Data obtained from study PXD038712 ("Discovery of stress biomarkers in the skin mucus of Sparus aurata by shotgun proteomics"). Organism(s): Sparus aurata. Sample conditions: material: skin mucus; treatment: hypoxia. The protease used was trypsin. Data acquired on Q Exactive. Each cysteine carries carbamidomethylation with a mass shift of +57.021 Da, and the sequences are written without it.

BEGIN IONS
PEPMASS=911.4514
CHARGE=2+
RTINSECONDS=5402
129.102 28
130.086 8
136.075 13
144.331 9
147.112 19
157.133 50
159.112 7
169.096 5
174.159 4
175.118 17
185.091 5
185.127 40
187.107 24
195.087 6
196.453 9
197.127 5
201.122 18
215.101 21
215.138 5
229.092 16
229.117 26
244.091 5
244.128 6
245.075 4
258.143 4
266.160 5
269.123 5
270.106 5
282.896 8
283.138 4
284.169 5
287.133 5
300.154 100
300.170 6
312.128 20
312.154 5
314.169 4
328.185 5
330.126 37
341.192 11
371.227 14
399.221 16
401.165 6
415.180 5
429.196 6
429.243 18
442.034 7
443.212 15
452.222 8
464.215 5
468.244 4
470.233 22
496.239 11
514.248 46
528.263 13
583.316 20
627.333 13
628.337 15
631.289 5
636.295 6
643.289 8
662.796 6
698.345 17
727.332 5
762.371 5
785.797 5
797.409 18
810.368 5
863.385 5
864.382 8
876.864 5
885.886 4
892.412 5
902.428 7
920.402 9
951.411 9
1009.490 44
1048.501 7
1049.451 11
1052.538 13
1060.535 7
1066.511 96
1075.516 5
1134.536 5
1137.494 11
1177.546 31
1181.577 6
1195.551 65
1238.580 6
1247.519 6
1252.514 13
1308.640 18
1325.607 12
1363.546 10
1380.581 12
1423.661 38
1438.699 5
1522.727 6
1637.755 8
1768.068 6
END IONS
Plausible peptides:
1. AIDVDIEGPDVDIEGHK | near certain
Chemical formula: C78H124N20O30
Monoisotopic mass: 1820.8792 Da
Error: +5.0 ppm
Explained intensity: 68%
Organism: Sparus aurata
Observed mass: 1820.888 Da
Residues whose order the peaks leave open: A1-I2, P9-D10
Annotation: y1 +K 147.112 | y2 +H 284.169 | y3 +G 341.192 | y4 +E 470.233 | y5 +I 583.316 | y6 +D 698.345 | y7 +V 797.409 | y9 +PD 1009.490 | y10 +G 1066.511 | y11 +E 1195.551 | y12 +I 1308.640 | y13 +D 1423.661 | y14 +V 1522.727 | y15 +D 1637.755 | b2 +AI 185.127 | b3 +D 300.154 | b4 +V 399.221 | b5 +D 514.248 | b6 +I 627.333 | y1-H2O 129.102 | y1-NH3 130.086 | y2-H2O 266.160 | y4-H2O 452.222 | y10-H2O 1048.501 | y11-H2O 1177.546 | y15-H2O²⁺ 810.368 | b5-H2O 496.239 | a2 157.133 | a4 371.227 | precursor-H2O²⁺ 902.428 | int. DV-CO 187.107 | int. GH 195.087 | int. ID-CO 201.122 | int. DV 215.101 | int. ID 229.117 | int. GPD 270.106 | int. PDV 312.154 | int. IDV 328.185 | int. DVD 330.126 | int. DIEG 415.180 | int. IDVD 443.212